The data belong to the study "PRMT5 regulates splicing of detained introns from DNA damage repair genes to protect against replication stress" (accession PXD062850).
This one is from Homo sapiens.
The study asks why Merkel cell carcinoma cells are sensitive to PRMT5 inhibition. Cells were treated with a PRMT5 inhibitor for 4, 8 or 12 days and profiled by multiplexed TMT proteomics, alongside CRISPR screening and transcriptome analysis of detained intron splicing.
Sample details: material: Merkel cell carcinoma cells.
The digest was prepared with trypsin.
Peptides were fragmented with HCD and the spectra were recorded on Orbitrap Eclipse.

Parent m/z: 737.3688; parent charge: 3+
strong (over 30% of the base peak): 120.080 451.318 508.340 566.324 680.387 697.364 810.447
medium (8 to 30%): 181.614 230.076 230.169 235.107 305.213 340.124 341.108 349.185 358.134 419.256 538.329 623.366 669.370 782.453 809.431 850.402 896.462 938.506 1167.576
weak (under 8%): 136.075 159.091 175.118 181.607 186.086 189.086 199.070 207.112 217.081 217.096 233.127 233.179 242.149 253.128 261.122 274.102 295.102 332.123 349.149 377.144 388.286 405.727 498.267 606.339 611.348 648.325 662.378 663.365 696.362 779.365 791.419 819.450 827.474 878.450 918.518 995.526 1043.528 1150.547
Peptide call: [+304.2071]-NFMIQGGDFSEGN[+0.9840]GK[+304.2071]
Confidence: 99%
Runners-up: none in contention
Modifications: a TMTpro tag on the N-terminus, deamidation on N13 and a TMTpro tag on K15 | Chemical formula: C84[13C]14H150N20[15N]4O31S | Precursor error: -5.6 ppm | Bonds covered: 13 of 14 | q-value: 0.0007 | Protein match: NK-tumor recognition protein (NKTR, P30414) | Protein positions: 70-84 | Protein's organism: Homo sapiens | Observed mass: 2209.085 Da
Fragment annotation: 120.080 [imm F]; 186.086 [QG internal]; 189.086 [SE-CO internal]; 199.070 [SE-H2O internal]; 207.112 [FS-CO internal]; 217.081 [SE internal]; 217.096 [FS-H2O internal]; 230.076 [GGD internal]; 235.107 [FS internal]; 242.149 [IQ internal]; 274.102 [SEG internal]; 305.213 [cleaved tag]; 358.134 [QGGD internal]; 377.144 [GGDF internal]; 419.256 [b1]; 451.318 [y1]; 508.340 [y2]; 538.329 [a2]; 566.324 [b2]; 606.339 [y3-NH3]; 623.366 [y3]; 662.378 [y4-H2O]; 663.365 [y4-NH3]; 669.370 [a3]; 680.387 [y4]; 697.364 [b3]; 782.453 [a4]; 791.419 [y5-H2O]; 809.431 [y5]; 810.447 [b4]; 878.450 [y6-H2O]; 896.462 [y6]; 938.506 [b5]; 995.526 [b6]; 1043.528 [y7]; 1150.547 [b8-NH3]; 1167.576 [b8]